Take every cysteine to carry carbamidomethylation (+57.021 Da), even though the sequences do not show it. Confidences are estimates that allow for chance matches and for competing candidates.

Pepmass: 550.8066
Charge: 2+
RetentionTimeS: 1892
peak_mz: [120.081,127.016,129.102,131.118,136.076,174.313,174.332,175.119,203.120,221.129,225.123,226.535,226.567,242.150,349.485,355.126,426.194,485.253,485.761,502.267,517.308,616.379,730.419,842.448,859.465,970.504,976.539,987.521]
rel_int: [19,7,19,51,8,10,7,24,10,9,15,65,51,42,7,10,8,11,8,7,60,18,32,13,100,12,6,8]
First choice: LQENVGALTR, 0.99
Modified residues: none
Share of listed intensity explained: 50%
Bond coverage: 6 of 9
Source protein: Nucleolar protein 56 (FOMPIDRAFT_1027507, S8G535)
Neutral mass: 1099.599 Da
Order not shown by the fragments: G6-T9
Fragment assignments: {"175.119": "y1", "225.123": "b2-NH3", "242.150": "b2", "485.253": "y9-H2O(2+)", "517.308": "y5", "616.379": "y6", "730.419": "y7", "859.465": "y8", "970.504": "y9-NH3", "987.521": "y9"}

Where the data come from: The sample originates from Fomitopsis pinicola. Enzyme used for proteolysis: trypsin. The experiment used Orbitrap Exploris 480 as its mass spectrometer.